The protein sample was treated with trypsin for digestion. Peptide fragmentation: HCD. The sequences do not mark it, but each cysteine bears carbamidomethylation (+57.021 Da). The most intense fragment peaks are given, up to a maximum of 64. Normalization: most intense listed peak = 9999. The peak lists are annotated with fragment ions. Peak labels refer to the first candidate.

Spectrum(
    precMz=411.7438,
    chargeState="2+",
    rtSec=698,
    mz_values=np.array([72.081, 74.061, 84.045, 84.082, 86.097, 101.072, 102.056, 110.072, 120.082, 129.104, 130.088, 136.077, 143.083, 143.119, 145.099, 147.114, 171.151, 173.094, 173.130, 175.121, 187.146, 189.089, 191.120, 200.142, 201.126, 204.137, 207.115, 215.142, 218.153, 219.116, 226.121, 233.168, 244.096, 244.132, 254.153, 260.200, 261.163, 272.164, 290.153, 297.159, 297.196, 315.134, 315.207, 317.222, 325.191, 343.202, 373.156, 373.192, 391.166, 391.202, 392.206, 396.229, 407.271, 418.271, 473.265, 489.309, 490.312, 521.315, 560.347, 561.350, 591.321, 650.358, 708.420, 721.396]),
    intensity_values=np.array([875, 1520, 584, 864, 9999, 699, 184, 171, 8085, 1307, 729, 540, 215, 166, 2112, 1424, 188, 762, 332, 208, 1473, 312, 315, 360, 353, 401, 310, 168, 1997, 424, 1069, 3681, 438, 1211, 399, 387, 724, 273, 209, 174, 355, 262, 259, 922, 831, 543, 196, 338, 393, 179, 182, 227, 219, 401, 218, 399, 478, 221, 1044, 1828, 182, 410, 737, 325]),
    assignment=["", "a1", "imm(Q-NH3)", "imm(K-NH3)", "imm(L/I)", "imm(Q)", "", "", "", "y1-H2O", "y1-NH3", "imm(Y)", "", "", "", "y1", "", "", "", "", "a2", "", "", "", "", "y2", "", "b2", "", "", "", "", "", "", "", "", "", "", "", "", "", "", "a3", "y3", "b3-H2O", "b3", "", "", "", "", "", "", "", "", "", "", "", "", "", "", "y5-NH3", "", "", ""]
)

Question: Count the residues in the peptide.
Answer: Residues: 7.

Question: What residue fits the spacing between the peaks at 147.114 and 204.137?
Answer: Between the peaks lies a gap of 57.023, matching glycine (G), for which the residue mass is 57.021.

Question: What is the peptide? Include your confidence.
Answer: TLQYLGK
P(correct): 99%
Further peaks fit a co-eluting peptide: TAENFLK (2+), giving 173.09 [b2] | 260.20 [y2] | 407.27 [y3] | 521.32 [y4] | 650.36 [y5] | 721.40 [y6]